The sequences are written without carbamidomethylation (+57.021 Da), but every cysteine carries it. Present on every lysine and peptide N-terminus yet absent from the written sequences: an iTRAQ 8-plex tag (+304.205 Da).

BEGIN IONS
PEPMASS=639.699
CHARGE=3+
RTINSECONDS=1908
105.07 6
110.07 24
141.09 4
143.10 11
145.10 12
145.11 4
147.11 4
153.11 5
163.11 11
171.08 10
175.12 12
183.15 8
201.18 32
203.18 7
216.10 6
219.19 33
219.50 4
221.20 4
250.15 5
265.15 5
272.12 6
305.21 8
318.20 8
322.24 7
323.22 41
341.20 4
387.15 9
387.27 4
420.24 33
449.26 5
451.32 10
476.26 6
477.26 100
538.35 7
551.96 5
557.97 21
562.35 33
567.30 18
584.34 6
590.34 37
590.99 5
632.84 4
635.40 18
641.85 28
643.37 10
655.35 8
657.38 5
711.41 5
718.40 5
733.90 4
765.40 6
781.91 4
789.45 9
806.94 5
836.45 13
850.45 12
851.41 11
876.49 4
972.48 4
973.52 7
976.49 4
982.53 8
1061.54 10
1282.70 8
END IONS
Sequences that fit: {"IRYESLTDPSK": "fairly high, 90%"}
Modified residues: only the fixed ones
Intensity explained: 13%
Cleavages seen: 4 of 10
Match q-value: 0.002
Neutral mass: 1916.075 Da
Interpreted peaks: 305.21 whole tag; 318.20 y3(2+); 451.32 y1; 538.35 y2; 584.34 b7(2+); 632.84 b8-H2O(2+); 635.40 y3; 641.85 b8(2+); 733.90 b10(2+); 1282.70 b8

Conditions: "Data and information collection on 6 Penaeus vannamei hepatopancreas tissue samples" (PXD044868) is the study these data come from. Species of origin: Penaeus vannamei. Sample details: material: hepatopancreas; treatment: white spot syndrome virus infection; time: 12 h post infection. Protease used: trypsin. The data come from Q Exactive HF.